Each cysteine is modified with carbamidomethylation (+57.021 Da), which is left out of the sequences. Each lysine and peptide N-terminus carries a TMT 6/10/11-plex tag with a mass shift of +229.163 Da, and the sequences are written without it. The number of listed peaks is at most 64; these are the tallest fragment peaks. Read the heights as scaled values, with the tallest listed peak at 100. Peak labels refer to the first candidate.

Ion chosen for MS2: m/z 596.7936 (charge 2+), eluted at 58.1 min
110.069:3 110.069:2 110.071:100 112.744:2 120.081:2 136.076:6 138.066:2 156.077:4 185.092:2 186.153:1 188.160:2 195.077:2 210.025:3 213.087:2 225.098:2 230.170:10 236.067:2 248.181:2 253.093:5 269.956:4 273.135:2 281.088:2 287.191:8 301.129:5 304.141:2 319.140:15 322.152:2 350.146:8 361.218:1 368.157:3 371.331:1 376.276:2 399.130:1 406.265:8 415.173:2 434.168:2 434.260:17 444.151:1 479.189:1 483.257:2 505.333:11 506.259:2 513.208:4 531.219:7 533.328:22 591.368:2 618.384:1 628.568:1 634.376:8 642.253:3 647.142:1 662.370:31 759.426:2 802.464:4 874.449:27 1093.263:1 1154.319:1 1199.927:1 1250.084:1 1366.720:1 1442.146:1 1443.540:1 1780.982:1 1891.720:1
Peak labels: 110.071 imm(H) | 120.081 imm(F) | 136.076 imm(Y) | 185.092 internal PD-CO | 213.087 internal PD | 225.098 internal DH-CO | 230.170 cleaved tag | 253.093 internal DH | 287.191 b1 | 301.129 y2-H2O | 319.140 y2 | 350.146 internal PDH | 406.265 a2 | 434.168 y3 | 434.260 b2 | 479.189 internal EPDH | 505.333 a3 | 506.259 b7^2 | 513.208 y4-H2O | 531.219 y4 | 533.328 b3 | 634.376 a4 | 642.253 y5-H2O | 662.370 b4 | 759.426 b5 | 874.449 b6
Top hit: GFVEPDHY - very high
Modifications: only the fixed ones; Calculated monoisotopic mass: 1191.5763 Da; Cleavages seen: 7 of 7; Protein: Transferrin receptor protein 1 (TFRC, P02786); Residues: 395-402; Cleavage: one end was not made by the enzyme; Order taken from the database: none

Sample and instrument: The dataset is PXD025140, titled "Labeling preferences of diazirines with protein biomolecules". The sample comes from Homo sapiens. Sample details: strain: SK-N-SH; material: cells; extract: streptavidin enrichment of probe-labelled proteins, tryptic peptides; fraction: fraction 1. Digested with trypsin. Spectra were recorded on Orbitrap Fusion using HCD fragmentation.